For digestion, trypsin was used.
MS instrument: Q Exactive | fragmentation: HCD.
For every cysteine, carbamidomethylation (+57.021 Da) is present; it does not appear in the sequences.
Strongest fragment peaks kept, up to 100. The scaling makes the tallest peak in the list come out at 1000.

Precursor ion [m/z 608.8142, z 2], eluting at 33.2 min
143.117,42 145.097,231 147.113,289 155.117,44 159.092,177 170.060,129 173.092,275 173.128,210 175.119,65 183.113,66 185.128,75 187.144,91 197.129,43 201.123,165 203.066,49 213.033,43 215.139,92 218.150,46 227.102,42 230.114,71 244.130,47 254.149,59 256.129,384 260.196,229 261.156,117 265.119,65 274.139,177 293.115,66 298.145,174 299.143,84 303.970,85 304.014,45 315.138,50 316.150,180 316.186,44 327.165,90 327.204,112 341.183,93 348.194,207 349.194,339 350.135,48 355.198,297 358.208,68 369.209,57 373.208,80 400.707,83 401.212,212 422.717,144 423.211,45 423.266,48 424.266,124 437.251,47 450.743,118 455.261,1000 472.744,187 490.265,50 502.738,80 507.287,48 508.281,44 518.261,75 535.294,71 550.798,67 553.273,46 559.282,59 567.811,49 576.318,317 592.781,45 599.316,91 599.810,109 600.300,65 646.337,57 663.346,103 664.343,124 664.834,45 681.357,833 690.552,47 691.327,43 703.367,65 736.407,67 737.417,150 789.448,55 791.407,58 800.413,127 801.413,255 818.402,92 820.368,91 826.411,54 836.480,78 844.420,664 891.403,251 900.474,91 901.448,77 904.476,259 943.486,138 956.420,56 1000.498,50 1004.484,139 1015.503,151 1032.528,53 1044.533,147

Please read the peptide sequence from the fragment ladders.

Taking the precursor at m/z 608.8142 with its charge of 2+, we get a neutral mass of 1215.614 Da.

y ladder as read from the C-terminus, with water plus a proton (19.018) as the base:
y1 147.113: +128.095 = K
y2 261.156: +114.043 = N
y3 358.208: +97.052 = P
y4 455.261: +97.053 = P
y6 681.357: +226.096 = a gap that may be E + P (this step gives no order)
y7 844.420: +163.063 = Y
y8 943.486: +99.066 = V
y9 1044.533: +101.047 = T
Remainder from the last y ion to MH+: 172.09 = a gap that may be A + T (this step gives no order)

From a start of one proton (1.007), the b ions read from the N-terminal end:
b2 173.092: +172.085 = a gap that may be A + T (this step gives no order)
b3 274.139: +101.047 = T
b4 373.208: +99.069 = V

Sequence with mass gaps: [172.085 Da]TVY[226.096 Da]PPNK.

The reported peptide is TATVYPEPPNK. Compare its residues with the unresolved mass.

- TA: calculated 172.085, observed 172.085
- PE: calculated 226.095, observed 226.096
Its calculated mass is 1215.614 Da, and the precursor gives 1215.614.

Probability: 99%
Ions assigned: 455.261 is y4, 681.357 is y6, 844.420 is y7, 256.129 is b3-H2O, 355.198 is b4-H2O, 147.113 is y1, 173.092 is b2, 145.097 is a2, 173.128 is internal TV-CO, 274.139 is b3, 201.123 is internal TV, 1044.533 is y9, 422.717 is y7²⁺, 943.486 is y8, 261.156 is y2, 599.810 is precursor-H2O²⁺, 663.346 is y6-H2O, 341.183 is y6²⁺, 373.208 is b4, 518.261 is b5-H2O, 358.208 is y3, 183.113 is internal TV-H2O, 600.300 is precursor-NH3²⁺, 826.411 is y7-H2O, 437.251 is y4-H2O, 244.130 is y2-NH3, 227.102 is internal PE